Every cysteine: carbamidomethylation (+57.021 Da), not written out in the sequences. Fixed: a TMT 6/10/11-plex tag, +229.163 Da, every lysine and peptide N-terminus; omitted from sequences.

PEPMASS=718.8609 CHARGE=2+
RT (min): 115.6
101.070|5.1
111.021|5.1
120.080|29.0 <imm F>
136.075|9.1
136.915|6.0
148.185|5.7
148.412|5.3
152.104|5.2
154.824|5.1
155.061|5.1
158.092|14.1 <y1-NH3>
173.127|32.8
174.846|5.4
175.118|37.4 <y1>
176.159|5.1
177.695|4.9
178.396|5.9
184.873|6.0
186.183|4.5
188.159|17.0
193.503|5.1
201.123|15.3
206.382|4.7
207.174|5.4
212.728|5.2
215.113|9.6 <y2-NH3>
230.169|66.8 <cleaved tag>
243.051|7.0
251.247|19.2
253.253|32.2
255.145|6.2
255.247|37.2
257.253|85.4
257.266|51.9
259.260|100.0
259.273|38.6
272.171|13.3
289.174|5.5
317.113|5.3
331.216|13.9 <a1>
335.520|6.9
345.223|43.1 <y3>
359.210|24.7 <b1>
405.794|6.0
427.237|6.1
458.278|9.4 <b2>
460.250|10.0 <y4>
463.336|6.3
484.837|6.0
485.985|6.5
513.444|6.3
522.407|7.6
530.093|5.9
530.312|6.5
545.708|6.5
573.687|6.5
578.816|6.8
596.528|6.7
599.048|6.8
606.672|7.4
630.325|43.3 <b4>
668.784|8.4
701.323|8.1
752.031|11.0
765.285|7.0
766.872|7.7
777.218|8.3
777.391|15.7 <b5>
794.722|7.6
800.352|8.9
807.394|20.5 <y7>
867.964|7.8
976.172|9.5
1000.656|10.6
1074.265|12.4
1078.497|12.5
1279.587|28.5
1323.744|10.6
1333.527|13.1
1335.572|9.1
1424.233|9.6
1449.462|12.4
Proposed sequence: EVGDFAEDIGR, very strong, 99%
Modified residues: only the fixed ones; Calculated mass: 1435.7146 Da; Precursor error: -5.1 ppm; Source protein: Receptor expression-enhancing protein (MGAL_10B019678, A0A8B6C295); Location: 172-182; Neutral mass: 1435.707 Da

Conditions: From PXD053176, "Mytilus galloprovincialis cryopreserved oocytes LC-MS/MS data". organism=Mytilus galloprovincialis. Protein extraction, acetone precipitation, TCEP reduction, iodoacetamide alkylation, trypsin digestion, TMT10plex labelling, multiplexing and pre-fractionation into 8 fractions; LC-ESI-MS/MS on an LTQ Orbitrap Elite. The sample: material: oocytes; multiplexed conditions: seawater control, DMSO 1.5 M, ethylene glycol 1.5 M, each cryoprotectant with flash freezing or monitored slow freezing; fraction: 1. Proteins were subjected to digestion with trypsin. Acquired on LTQ Orbitrap Elite.